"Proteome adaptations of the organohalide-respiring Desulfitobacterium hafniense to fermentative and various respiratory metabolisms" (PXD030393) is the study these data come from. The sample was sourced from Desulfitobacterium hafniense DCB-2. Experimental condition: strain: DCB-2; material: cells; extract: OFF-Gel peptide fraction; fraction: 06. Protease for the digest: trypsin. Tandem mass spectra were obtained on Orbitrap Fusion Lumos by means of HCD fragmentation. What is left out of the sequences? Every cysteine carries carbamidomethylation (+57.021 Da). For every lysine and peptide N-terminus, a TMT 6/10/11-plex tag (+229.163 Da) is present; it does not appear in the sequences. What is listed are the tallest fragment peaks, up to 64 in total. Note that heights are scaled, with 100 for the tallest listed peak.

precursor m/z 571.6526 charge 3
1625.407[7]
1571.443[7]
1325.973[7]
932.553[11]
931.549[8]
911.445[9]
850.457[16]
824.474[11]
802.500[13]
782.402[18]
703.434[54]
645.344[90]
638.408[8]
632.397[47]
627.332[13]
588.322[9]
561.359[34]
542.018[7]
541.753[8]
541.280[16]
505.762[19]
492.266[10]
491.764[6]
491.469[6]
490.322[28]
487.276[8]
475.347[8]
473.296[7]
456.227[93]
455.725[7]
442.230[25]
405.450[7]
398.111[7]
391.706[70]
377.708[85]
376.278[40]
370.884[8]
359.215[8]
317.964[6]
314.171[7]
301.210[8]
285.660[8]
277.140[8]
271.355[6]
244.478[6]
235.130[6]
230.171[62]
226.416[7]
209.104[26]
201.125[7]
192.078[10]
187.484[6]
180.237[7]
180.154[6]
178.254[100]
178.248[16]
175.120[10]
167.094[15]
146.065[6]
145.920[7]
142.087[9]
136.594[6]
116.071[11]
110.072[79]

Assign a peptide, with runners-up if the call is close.
EQTGHEVAAANK
Confidence: secure, 99%

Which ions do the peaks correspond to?
y1 at 376.278 | y2 at 490.322 | y3 at 561.359 | y4 at 632.397 | y5 at 703.434 | y6 at 802.500 | y7 at 931.549 | b1 at 359.215 | b2 at 487.276 | b3 at 588.322 | b4 at 645.344 | b5 at 782.402 | b5(2+) at 391.706 | b6 at 911.445 | b6(2+) at 456.227 | b7(2+) at 505.762 | b8(2+) at 541.280 | y2-NH3 at 473.296 | b4-H2O at 627.332 | Imm-H at 110.072 | intact tag at 230.171

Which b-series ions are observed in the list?
b1, b2, b3, b4, b5, b6, b7 and b8.